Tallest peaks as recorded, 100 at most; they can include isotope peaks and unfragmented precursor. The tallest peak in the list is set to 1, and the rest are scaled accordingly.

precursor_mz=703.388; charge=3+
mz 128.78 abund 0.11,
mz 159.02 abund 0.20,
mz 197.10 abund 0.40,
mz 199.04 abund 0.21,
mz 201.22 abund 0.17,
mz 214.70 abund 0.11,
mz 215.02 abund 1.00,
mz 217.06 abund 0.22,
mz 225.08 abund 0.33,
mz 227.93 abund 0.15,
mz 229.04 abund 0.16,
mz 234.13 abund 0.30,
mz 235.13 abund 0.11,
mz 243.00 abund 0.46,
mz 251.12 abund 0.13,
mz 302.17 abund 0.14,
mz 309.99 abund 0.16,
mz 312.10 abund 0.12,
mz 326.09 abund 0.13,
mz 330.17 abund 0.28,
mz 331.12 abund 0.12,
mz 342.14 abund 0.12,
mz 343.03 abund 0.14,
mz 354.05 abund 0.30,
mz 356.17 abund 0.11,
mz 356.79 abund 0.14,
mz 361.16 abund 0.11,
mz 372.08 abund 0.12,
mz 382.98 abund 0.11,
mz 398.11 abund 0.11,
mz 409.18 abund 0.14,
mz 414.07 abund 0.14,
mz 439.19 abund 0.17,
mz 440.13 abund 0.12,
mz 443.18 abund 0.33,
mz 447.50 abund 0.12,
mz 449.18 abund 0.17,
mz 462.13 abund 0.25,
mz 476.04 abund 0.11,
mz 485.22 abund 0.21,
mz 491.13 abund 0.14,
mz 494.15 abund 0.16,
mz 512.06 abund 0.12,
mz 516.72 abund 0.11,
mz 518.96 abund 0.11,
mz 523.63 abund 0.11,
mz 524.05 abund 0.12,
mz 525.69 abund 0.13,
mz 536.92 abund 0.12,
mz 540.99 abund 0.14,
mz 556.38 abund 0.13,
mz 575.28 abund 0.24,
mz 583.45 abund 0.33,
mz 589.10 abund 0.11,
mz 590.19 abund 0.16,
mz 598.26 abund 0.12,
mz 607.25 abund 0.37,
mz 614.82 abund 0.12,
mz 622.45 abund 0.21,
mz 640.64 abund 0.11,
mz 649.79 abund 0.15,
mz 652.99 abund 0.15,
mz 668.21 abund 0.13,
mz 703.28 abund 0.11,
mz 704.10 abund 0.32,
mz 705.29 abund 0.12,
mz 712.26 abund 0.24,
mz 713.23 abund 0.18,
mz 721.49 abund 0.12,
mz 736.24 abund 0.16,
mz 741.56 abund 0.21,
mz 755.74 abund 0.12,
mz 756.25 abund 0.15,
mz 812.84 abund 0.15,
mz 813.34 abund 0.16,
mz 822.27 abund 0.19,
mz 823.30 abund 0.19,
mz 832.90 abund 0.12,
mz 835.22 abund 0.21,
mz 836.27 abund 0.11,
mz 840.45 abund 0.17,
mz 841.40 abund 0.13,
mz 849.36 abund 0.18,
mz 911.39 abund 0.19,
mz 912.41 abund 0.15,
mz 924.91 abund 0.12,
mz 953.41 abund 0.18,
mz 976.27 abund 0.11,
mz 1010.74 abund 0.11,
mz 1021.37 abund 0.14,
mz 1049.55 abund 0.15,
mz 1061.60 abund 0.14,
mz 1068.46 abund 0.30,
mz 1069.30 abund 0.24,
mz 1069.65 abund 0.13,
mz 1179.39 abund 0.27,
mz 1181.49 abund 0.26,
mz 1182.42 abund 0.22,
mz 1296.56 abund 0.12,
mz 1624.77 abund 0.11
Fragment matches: y2 (234.13); y4 (462.13); y5 (575.28); y6 (712.26); y7 (840.45); y8 (953.41); y9 (1068.46); y10 (1181.49); y13²⁺ (755.74); y14²⁺ (812.84); b2 (243.00); b3 (372.08); b4 (485.22); b5 (598.26); y2-NH3 (217.06); b2-H2O (225.08); b3-H2O (354.05); a2 (215.02); y6²⁺ or y9³⁺ (356.79); y9 13C (1069.30); y10 13C (1182.42)
Proposed peptide: EIELITDLLDLQHLEVSK [0.99]
PTMs: none
Formula: C94H158N22O32
Calculated monoisotopic mass: 2107.1413 Da
Explained intensity: 31%
Bonds covered: 12 of 17
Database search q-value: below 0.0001
Source protein: histidine kinase (Tery_4749, Q10VL9)

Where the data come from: Origin (species): Trichodesmium erythraeum IMS101. The sample: strain: IMS101. Cleaved with trypsin. MS/MS acquired on Orbitrap Fusion. Expect fragment mass errors of up to 0.5 m/z.